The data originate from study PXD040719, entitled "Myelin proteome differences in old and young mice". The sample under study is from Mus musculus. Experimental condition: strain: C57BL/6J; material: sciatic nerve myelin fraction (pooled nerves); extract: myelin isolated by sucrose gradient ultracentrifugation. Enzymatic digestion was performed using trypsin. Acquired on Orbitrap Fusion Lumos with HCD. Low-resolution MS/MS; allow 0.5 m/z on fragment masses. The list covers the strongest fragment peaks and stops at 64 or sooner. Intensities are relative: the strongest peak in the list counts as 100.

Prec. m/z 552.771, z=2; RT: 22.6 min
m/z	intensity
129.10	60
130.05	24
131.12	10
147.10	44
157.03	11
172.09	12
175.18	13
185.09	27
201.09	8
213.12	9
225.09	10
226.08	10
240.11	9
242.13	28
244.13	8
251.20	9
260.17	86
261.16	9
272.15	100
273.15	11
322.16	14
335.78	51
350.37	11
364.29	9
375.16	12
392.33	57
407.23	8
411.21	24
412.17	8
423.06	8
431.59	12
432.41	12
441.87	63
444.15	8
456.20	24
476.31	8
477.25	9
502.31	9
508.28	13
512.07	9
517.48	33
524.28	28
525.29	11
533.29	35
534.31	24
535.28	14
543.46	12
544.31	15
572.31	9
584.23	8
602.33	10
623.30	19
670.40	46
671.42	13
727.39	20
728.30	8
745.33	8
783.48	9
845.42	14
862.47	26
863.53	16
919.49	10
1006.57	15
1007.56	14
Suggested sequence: DVGYHGSEIK - 0.98
Chemical formula: C48H73N13O17
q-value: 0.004
Protein match: Arylsulfatase J (Arsj, Q8BM89)
Protein positions: 88-97
Organism: Mus musculus
Neutral mass: 1103.527 Da
Order not fixed by the main ion series: D1-G3, S7-E8
Peak assignments: 147.10 (y1) | 260.17 (y2) | 476.31 (y4) | 533.29 (y5) | 670.40 (y6) | 335.78 (y6^2+) | 272.15 (b3) | 572.31 (b5) | 845.42 (b8) | 129.10 (y1-H2O) | 242.13 (y2-H2O) | 244.13 (a3) | 407.23 (a4) | 671.42 (y6 isotope)